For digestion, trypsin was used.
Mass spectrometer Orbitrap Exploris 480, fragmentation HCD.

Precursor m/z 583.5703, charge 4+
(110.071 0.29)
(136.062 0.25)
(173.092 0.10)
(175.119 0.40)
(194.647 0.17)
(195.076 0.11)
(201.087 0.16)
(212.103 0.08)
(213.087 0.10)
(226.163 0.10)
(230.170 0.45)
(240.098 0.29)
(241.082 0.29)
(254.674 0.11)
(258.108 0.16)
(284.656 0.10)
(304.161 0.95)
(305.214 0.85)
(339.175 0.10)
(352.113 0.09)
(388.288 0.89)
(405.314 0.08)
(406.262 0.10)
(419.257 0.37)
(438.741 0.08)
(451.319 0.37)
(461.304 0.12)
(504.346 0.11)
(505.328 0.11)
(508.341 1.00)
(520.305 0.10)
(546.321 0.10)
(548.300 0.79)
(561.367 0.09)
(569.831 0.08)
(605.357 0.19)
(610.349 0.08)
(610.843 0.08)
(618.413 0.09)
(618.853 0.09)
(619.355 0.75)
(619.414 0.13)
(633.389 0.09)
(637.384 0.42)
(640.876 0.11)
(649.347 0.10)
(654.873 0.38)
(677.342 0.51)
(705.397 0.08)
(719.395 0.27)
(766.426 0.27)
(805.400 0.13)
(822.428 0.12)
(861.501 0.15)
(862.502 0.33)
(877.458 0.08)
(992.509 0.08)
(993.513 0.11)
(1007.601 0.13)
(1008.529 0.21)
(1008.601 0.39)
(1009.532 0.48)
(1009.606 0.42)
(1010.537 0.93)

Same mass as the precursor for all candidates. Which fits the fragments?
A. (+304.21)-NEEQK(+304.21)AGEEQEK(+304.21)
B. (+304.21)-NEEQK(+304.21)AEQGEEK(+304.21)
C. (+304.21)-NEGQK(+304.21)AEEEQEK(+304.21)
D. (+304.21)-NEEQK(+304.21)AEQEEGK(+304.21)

D fits best. Matches (b and y ions) = 8 for A, 10 for B, 5 for C and 13 for D.

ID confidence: 99%
Explained peaks:
ion	m/z
y1++	226.163
y2++	254.674
whole tag	305.214
b1	419.257
y5-H2O++	438.741
y1	451.319
y2	508.341
a2	520.305
b2	548.300
b5-H2O++	610.349
b5-NH3++	610.843
b5++	619.355
int(K(+304.21)AE)	633.389
y3	637.384
a3	649.347
b6++	654.873
b3	677.342
b7++	719.395
y4	766.426
b4	805.400
y5-NH3	877.458